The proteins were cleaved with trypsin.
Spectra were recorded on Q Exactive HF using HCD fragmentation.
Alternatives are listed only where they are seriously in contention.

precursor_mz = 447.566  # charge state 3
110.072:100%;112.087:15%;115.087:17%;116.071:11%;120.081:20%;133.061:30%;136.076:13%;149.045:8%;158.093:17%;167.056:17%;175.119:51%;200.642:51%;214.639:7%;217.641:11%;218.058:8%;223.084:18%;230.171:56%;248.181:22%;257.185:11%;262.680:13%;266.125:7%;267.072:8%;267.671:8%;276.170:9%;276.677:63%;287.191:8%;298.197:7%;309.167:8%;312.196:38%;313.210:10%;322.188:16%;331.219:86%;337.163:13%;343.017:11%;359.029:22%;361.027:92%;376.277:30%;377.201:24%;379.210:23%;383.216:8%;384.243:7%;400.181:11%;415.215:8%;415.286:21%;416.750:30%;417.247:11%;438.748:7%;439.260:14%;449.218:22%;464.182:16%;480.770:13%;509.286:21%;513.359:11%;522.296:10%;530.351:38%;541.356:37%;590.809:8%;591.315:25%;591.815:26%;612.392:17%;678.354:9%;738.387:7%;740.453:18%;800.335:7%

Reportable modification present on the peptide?
Yes, a TMT 6/10/11-plex tag on the N-terminus and oxidation on M10.

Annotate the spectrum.
133.061  y1
464.182  y4
800.335  y8
331.219  b1
541.356  b3
612.392  b4
740.453  b6
439.260  b7^2
400.181  y4-CH4SO
522.296  b9-H2O^2
513.359  a3
266.125  internal AGH
337.163  internal AAGH
110.072  Imm-H
230.171  intact tag

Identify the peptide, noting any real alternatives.
(+229.16)-TPIAAGHPSM(+15.99)N (90%); (+229.16)-TPIAAGHP(+15.99)SMN (5%)
The peaks do not settle the modification site.